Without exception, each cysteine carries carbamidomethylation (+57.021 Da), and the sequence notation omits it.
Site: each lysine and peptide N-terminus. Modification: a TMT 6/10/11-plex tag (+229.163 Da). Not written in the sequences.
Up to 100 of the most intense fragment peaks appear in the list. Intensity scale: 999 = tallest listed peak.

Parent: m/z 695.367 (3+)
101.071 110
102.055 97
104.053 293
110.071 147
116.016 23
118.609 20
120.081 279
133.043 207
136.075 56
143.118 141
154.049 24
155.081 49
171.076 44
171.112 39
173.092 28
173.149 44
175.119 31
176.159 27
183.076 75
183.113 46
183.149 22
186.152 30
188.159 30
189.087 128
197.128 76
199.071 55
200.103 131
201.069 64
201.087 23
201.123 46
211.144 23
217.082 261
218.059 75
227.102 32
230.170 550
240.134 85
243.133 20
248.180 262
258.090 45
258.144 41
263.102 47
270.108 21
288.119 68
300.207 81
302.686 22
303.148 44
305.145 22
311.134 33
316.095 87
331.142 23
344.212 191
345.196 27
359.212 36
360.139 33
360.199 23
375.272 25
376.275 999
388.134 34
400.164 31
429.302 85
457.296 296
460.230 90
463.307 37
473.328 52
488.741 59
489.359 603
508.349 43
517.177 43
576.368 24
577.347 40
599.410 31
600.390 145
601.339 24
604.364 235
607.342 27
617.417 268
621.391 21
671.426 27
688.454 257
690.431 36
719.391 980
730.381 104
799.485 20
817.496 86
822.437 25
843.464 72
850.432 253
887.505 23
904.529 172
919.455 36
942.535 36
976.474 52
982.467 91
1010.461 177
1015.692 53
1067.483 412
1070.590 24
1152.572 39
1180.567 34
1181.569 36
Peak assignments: {"376.275": "y1", "489.359": "y2", "617.417": "y3", "688.454": "y4", "817.496": "y5", "904.529": "y6", "344.212": "b1", "457.296": "b2", "604.364": "b3", "719.391": "b4", "850.432": "b5", "1010.461": "b6", "1067.483": "b7", "1180.567": "b8", "599.410": "y3-H2O", "600.390": "y3-NH3", "671.426": "y4-NH3", "799.485": "y5-H2O", "887.505": "y6-NH3", "429.302": "a2", "576.368": "a3", "822.437": "a5", "982.467": "a6", "1152.572": "a8", "143.118": "GI-CO internal", "171.112": "GI internal", "173.092": "EA-CO internal", "183.076": "EA-H2O internal", "183.113": "IS-H2O internal", "189.087": "SE-CO internal", "199.071": "SE-H2O internal", "200.103": "AQ internal", "201.087": "EA internal", "201.123": "IS internal", "217.082": "SE internal", "218.059": "CG internal", "240.134": "GIS-H2O internal", "258.144": "GIS internal", "263.102": "FD internal", "270.108": "SEA-H2O internal", "288.119": "SEA internal", "331.142": "CGI internal", "101.071": "imm(Q)", "102.055": "imm(E)", "104.053": "imm(M)", "120.081": "imm(F)", "133.043": "imm(C(cam))", "230.170": "intact tag", "1181.569": "b8 13C"}
Candidate: NLFDMCGISEAQLK
Confidence: almost certain, 99%
Calculated monoisotopic mass: 2083.0848 Da | Backbone bonds with an ion: 13 of 13 | Protein match: Actin nucleation-promoting factor WASL (Wasl, Q91YD9) | Residues: 231-244 | Measured neutral mass: 2083.079 Da

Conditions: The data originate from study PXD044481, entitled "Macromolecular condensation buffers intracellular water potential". The sample analysed here came from Mus musculus. Sample conditions: material: primary lung fibroblasts; tmt channels: control, hypoosmotic, hyperosmotic, low temperature, high temperature (duplicates) mixed in one run. The protease used was trypsin. For these measurements the instrument was Q Exactive and fragmentation was done by HCD.